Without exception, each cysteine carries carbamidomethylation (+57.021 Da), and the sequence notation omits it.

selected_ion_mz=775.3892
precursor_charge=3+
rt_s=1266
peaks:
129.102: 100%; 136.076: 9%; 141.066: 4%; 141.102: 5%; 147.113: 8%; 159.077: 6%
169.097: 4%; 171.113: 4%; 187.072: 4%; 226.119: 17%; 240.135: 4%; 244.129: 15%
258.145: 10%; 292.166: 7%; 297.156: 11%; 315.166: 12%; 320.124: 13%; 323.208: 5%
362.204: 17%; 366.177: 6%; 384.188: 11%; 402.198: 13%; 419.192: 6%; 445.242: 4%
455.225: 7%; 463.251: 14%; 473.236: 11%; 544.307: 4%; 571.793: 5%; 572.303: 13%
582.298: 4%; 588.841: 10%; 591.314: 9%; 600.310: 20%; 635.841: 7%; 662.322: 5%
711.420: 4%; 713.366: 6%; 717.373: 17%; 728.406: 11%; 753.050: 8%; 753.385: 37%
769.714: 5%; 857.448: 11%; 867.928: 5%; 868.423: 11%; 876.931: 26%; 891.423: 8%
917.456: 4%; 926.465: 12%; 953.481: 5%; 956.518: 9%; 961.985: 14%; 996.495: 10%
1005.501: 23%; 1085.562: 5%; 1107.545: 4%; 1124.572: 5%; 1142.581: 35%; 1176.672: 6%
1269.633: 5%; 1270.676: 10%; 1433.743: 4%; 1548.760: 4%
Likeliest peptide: ADKSAVGFDYKGEVEKHTSQK (99%)
Mods: none
Elemental formula: C101H158N28O35
Calculated monoisotopic mass: 2323.1444 Da
Precursor mass error: +0.6 ppm
Explained intensity: 80%
Bond coverage: 17 of 20
Protein's organism: Homo sapiens
Neutral mass: 2323.146 Da
Fragment ions: {"147.113": "y1", "362.204": "y3", "463.251": "y4", "600.310": "y5", "728.406": "y6", "857.448": "y7", "956.518": "y8", "1085.562": "y9", "1142.581": "y10", "571.793": "y10 2+", "1270.676": "y11", "635.841": "y11 2+", "1433.743": "y12", "717.373": "y12 2+", "1548.760": "y13", "876.931": "y15 2+", "926.465": "y16 2+", "961.985": "y17 2+", "1005.501": "y18 2+", "713.366": "y19 3+", "187.072": "b2", "315.166": "b3", "402.198": "b4", "473.236": "b5", "572.303": "b6", "891.423": "b9", "129.102": "y1-H2O", "258.145": "y2-NH3", "445.242": "y4-H2O", "582.298": "y5-H2O", "1124.572": "y10-H2O", "867.928": "y15-H2O 2+", "868.423": "y15-NH3 2+", "917.456": "y16-H2O 2+", "996.495": "y18-H2O 2+", "297.156": "b3-H2O", "384.188": "b4-H2O", "455.225": "b5-H2O", "159.077": "a2", "544.307": "a6", "769.714": "prec-NH3 3+", "171.113": "AV internal", "244.129": "DK internal", "292.166": "YK internal", "320.124": "GFD internal", "419.192": "VGFD internal", "136.076": "immonium Y"}

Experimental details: Species of origin: Homo sapiens. The sample: clinical group: histologically normal; time: adult; material: natural killer cells; extract: basic reversed-phase peptide fractionation; method: basic reversed-phase fractionation, LTQ Orbitrap Elite; fraction: 26. The protease used was trypsin. Fragmentation was carried out by HCD.